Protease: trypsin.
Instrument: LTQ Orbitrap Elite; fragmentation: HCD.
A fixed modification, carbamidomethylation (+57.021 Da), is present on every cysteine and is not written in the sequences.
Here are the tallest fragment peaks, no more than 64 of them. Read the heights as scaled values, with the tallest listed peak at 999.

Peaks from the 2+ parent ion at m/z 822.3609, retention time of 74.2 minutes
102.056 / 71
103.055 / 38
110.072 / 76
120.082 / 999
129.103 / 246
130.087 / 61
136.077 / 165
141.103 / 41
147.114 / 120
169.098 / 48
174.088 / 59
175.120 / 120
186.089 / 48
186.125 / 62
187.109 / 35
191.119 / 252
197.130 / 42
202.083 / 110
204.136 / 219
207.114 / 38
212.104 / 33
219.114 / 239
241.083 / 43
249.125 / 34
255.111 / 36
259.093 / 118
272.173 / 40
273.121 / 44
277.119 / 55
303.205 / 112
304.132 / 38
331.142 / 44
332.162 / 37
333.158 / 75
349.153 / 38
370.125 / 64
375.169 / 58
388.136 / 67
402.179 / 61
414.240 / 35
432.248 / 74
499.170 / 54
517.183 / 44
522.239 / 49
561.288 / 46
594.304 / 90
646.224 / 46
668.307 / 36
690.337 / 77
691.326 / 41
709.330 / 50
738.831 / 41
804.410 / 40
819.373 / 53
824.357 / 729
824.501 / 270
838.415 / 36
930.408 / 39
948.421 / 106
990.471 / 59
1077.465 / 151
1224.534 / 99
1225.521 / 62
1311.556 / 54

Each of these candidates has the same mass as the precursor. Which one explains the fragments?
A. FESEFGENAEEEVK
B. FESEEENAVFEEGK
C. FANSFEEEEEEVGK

C, namely FANSFEEEEEEVGK.

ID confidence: secure
Matched peaks:
y1: 147.114
y2: 204.136
y3: 303.205
y4: 432.248
y5: 561.288
y6: 690.337
y7: 819.373
y8: 948.421
y9: 1077.465
y10: 1224.534
y11: 1311.556
b2: 219.114
b3: 333.158
y1-18: 129.103
y1-17: 130.087
y2-18: 186.125
y2-17: 187.109
y4-18: 414.240
y8-18: 930.408
b4-18: 402.179
a2: 191.119
NS-28 internal: 174.088
AN internal: 186.089
NS internal: 202.083
EE-18 internal: 241.083
FE-28 internal: 249.125
ANS-18 internal: 255.111
EE internal: 259.093
ANS internal: 273.121
FE internal: 277.119
NSF-18 internal: 331.142
NSF internal: 349.153
EEE-18 internal: 370.125
EEE internal: 388.136
EEEE internal: 517.183
imm. E: 102.056
imm. F: 120.082